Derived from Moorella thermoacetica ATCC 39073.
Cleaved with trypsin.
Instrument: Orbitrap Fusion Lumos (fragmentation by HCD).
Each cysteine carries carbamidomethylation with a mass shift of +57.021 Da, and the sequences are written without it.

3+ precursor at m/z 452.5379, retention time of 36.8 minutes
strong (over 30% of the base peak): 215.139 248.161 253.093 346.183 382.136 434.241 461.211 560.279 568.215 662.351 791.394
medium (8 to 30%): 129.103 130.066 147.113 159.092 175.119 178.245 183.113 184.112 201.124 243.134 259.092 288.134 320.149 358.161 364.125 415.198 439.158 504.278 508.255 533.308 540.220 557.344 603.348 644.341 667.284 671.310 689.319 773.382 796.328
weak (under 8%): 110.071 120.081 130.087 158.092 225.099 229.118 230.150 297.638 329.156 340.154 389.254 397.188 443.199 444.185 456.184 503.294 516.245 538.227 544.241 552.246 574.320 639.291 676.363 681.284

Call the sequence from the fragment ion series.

Precursor (3+) at m/z 452.5379: neutral mass 1354.592 Da.

y ladder, starting at 19.018 for water plus a proton, read from the C-terminus:
y1 175.119: +156.101 = R
y3 346.183: +171.064 = a gap consistent with G + N
y4 461.211: +115.028 = D
y5 560.279: +99.068 = V
y6 689.319: +129.040 = E
Final y -> MH+: 666.28 = a stretch of undetermined residues

From a start of one proton (1.007), the b ions read from the N-terminal end:
b2 253.093: +252.086 = a gap consistent with D + H
b3 382.136: +129.043 = E
b4 568.215: +186.079 = W
b5 667.284: +99.069 = V
b6 796.328: +129.044 = E

That gives (252.086 Da)EWVEVD(171.064 Da)R; these steps do not settle the rest.

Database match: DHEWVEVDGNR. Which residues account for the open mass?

The gap of 252.086 is DH, calculated 252.086.
The gap of 171.064 is GN, calculated 171.064.
Peptide mass: 1354.590 Da (calculated).

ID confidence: 0.99
What each peak is: 110.071 H immonium | 158.092 y1-NH3 | 159.092 W immonium | 175.119 y1 | 201.124 int. VE-CO | 225.099 a2 | 229.118 int. VE | 253.093 b2 | 329.156 y3-NH3 | 346.183 y3 | 364.125 b3-H2O | 382.136 b3 | 397.188 int. EWV-H2O | 415.198 int. EWV | 443.199 y4-H2O | 444.185 y4-NH3 | 461.211 y4 | 540.220 a4 | 544.241 int. EWVE | 560.279 y5 | 568.215 b4 | 639.291 a5 | 667.284 b5 | 671.310 y6-H2O | 689.319 y6 | 796.328 b6
Probably co-isolated: IEEVWTK, 2+, precursor 452.74. Ions: 147.113 y1 | 243.134 b2 | 248.161 y2 | 434.241 y3 | 533.308 y4 | 662.351 y5 | 791.394 y6